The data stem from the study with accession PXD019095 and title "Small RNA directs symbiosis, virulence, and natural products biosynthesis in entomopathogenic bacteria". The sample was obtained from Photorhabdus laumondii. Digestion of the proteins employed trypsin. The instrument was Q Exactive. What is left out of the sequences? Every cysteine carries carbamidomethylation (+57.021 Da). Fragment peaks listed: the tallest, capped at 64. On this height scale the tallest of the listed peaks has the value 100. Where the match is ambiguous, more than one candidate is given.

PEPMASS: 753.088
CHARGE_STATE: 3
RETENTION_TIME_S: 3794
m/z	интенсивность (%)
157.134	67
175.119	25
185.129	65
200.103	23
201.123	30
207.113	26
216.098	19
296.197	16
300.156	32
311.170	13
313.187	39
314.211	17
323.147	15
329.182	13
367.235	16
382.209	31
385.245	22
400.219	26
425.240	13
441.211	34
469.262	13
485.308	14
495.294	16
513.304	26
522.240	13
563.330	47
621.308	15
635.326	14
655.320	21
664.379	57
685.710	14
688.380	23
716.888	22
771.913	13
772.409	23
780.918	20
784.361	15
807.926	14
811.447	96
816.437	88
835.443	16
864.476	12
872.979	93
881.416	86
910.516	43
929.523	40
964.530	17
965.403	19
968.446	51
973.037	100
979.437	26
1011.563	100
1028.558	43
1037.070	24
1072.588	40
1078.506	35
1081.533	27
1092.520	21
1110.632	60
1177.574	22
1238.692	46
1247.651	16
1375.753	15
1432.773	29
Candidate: IAQSLIAQGHQVTVFTGALFR, 99%
Modified residues: none
Chemical formula: C103H165N29O28
Calculated monoisotopic mass: 2256.2379 Da
Share of listed intensity explained: 73%
Bonds covered: 17 of 20
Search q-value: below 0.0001
Protein match: Glycosyltransferase (GPY51_00300, A0A6L9JIB6)
Neutral mass: 2256.242 Da
Stretches of unproven order: G17-F20
Peak labels:
m/z 973.037: y18^2
m/z 1011.563: y9
m/z 811.447: y7
m/z 872.979: y16^2
m/z 816.437: y15^2
m/z 157.134: a2
m/z 185.129: b2
m/z 1110.632: y10
m/z 664.379: y6
m/z 563.330: y5
m/z 1238.692: y11
m/z 910.516: y8
m/z 1028.558: y19-17^2
m/z 929.523: y17^2
m/z 1072.588: y20^2
m/z 313.187: b3
m/z 382.209: b4-18
m/z 201.123: int(SL)
m/z 1432.773: y13
m/z 400.219: b4
m/z 513.304: b5
m/z 175.119: y1
m/z 1037.070: y19^2
m/z 200.103: int(AQ)
m/z 688.380: y12^2
m/z 772.409: y14-17^2
m/z 385.245: int(SLIA)
m/z 716.888: y13^2
m/z 780.918: y14^2
m/z 216.098: int(QS)
m/z 964.530: y18-17^2
m/z 314.211: int(SLI)
m/z 296.197: int(SLI-18)
m/z 495.294: b5-18
m/z 323.147: int(QGH)
m/z 1375.753: y12
m/z 485.308: a5
m/z 807.926: y15-17^2
m/z 329.182: int(QSL)
m/z 771.913: y14-18^2
m/z 311.170: int(QSL-18)
Another precursor seems to contribute: SFSEDGKDVLVLSPEADFFR [z=3] - y3 469.262, y5 655.320, y6 784.361, y7 881.416, y8 968.446, b10 1078.506, y9 1081.533, b11 1177.574